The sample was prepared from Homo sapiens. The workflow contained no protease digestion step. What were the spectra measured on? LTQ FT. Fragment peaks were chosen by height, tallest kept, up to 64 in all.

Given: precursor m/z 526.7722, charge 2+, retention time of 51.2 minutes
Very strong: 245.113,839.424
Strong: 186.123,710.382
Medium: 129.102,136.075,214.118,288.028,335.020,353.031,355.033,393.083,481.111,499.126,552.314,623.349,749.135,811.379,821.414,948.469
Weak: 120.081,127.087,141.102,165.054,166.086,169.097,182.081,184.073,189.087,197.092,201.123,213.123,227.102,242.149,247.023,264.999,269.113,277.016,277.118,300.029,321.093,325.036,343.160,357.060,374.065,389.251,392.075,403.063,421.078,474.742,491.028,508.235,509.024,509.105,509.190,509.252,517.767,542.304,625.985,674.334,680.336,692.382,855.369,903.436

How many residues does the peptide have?
It contains 9 residues.

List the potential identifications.
1. NVESAYRTL (prob. 0.99)

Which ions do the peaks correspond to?
136.075 -> imm(Y) | 186.123 -> a2 | 197.092 -> b2-NH3 | 214.118 -> b2 | 343.160 -> b3 | 389.251 -> y3 | 517.767 -> precursor-H2O 2+ | 552.314 -> y4 | 623.349 -> y5 | 710.382 -> y6 | 821.414 -> y7-H2O | 839.424 -> y7 | 903.436 -> b8-H2O

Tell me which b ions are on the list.
b2 and b3.

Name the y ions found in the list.
y3, y4, y5, y6 and y7.

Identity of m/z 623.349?
Assignment for m/z 623.349: y5, i.e. the last 5 residues (AYRTL), charge 1+.

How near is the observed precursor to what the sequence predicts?
Taking 526.7722 as the calculated m/z, the error equals 0.0 ppm.